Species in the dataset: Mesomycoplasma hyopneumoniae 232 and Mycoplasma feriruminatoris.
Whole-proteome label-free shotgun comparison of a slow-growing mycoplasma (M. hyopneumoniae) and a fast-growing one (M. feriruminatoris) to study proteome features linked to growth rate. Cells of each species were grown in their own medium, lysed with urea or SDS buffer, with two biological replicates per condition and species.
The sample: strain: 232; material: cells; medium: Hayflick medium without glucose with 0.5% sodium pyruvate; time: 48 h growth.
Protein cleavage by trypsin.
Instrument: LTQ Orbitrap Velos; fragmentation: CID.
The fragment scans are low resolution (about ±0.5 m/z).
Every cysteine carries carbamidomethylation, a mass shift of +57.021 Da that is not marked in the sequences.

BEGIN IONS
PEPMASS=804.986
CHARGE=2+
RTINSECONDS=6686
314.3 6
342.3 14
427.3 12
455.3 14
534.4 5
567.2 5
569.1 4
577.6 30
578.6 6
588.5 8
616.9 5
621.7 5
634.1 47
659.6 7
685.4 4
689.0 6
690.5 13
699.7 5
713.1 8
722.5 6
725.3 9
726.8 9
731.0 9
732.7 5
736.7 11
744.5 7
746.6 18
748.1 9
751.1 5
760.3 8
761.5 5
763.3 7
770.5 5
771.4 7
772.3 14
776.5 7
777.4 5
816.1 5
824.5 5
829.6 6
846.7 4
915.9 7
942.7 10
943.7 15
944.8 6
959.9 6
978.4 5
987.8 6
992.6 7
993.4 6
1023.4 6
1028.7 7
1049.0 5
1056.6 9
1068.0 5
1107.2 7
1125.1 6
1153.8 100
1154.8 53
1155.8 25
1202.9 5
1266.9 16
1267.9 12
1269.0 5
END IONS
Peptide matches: {"N[Deamidated]LILPINGLASIGAIK selected as M+1": 0.90}
Modifications: deamidation on N1
Chemical formula: C74H130N18O21
Bond coverage: 8 of 15
Taxon: Mesomycoplasma hyopneumoniae
Precursor neutral mass: 1607.957 Da (M+1 peak)
Ions assigned: 342.3 is b3, 427.3 is a4, 455.3 is b4, 534.4 is b5-18, 577.6 is y12^2, 588.5 is y6, 634.1 is y13^2, 659.6 is y7, 690.5 is y14^2, 829.6 is y9, 943.7 is y10, 944.8 is y10+i, 1056.6 is y11, 1153.8 is y12, 1154.8 is y12+i, 1202.9 is b12-18, 1266.9 is y13, 1267.9 is y13+i